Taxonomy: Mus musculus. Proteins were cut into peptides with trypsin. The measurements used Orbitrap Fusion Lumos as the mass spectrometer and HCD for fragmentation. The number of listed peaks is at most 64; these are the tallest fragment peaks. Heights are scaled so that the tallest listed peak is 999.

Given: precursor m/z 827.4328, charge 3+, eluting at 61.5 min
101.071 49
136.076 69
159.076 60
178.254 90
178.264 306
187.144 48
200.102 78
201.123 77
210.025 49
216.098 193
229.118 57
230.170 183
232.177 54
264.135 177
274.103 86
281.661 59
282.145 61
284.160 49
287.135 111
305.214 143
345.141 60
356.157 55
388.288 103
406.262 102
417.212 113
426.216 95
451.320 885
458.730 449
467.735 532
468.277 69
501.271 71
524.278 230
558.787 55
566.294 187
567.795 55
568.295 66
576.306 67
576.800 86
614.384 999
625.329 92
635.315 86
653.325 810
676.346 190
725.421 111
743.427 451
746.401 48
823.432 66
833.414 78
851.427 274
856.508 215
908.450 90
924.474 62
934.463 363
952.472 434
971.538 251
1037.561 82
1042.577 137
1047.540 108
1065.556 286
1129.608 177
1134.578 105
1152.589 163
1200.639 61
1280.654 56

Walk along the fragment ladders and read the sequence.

Charge 3+ and m/z 827.4328 put the neutral mass of the precursor at 2479.277 Da.

y ions in order from the C-terminus, measured from water plus a proton (19.018):
y1 451.320: +432.302 = K(+304.21)
y2 614.384: +163.064 = Y
y3 743.427: +129.043 = E
y4 856.508: +113.081 = L/I
y5 971.538: +115.030 = D
y6 1042.577: +71.039 = A
y7 1129.608: +87.031 = S
y8 1200.639: +71.031 = A
MH+ - last y ion: 1279.64 = an unread stretch

From the N-terminus, the b series, with one proton (1.007) as its origin:
b1 406.262: +405.255 = T with the terminal +304.21
b2 566.294: +160.032 = C(+57.02)
b3 653.325: +87.031 = S
b5 851.427: +198.102 = possibly P + T (order not shown)
b6 952.472: +101.045 = T
b7 1065.556: +113.084 = L/I
b8 1152.589: +87.033 = S
b9 1280.654: +128.065 = Q

These steps get as far as [+304.2071]-TC[+57.0215]S<gap 198.102>TLSQASADLEYK[+304.2071], leaving the gaps open. Mass does not tell L from I, so L stands for either.

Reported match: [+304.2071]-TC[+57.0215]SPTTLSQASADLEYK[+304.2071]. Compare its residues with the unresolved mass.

198.102 = PT (calculated 198.100)
The peptide's calculated mass is 2479.276 Da.

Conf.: almost certain
Peak identities: 614.384 (y2+), 451.320 (y1+), 653.325 (b3+), 743.427 (y3+), 952.472 (b6+), 934.463 (b6-H2O+), 1065.556 (b7+), 851.427 (b5+), 971.538 (y5+), 856.508 (y4+), 216.098 (internal-SQ), 566.294 (b2+), 1129.608 (y7+), 1152.589 (b8+), 305.214 (whole tag), 1042.577 (y6+), 725.421 (y3-H2O+), 287.135 (internal-SQA), 1047.540 (b7-H2O+), 1134.578 (b8-H2O+), 406.262 (b1+), 625.329 (a3+), 274.103 (internal-SAD), 635.315 (b3-H2O+), 1037.561 (a7+), 200.102 (internal-QA), 833.414 (b5-H2O+), 201.123 (internal-LS), 136.076 (immonium Y), 823.432 (a5+), 924.474 (a6+), 1200.639 (y8+), 345.141 (internal-ASAD), 159.076 (internal-AS), 229.118 (internal-DL), 1280.654 (b9+), 101.071 (immonium Q)